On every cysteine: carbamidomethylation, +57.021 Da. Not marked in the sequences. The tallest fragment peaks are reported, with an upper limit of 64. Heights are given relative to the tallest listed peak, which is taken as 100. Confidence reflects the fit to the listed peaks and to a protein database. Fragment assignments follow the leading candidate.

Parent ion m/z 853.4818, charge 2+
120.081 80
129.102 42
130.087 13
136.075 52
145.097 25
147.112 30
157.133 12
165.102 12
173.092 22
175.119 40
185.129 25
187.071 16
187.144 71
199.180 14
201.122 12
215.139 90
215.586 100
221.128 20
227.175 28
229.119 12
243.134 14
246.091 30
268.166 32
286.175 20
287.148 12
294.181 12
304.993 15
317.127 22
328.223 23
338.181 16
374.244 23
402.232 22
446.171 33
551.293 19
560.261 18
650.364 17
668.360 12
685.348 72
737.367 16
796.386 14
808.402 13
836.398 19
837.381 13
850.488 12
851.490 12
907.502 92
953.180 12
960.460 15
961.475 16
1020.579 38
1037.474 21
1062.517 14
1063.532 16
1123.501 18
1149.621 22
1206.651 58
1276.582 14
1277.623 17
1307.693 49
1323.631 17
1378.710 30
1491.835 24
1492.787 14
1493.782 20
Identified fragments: 175.119 y1 | 338.181 y2 | 551.293 y4 | 650.364 y5 | 850.488 y7 | 907.502 y8 | 1020.579 y9 | 1149.621 y10 | 1206.651 y11 | 1307.693 y12 | 1378.710 y13 | 1491.835 y14 | 215.139 b2 | 328.223 b3 | 668.360 b7-H2O | 187.144 a2 | 268.166 internal IAT-H2O | 286.175 internal IAT | 136.075 imm. Y | 851.490 y7 isotope
Putative peptide: TIIATGELGSLVNVYR
Confidence in the match: 0.99
Error: +4.7 ppm
Bonds covered: 12 of 15
Neutral mass: 1704.949 Da

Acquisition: Enzymatic digestion was performed using trypsin. How were the spectra acquired? On Q Exactive HF-X, using HCD.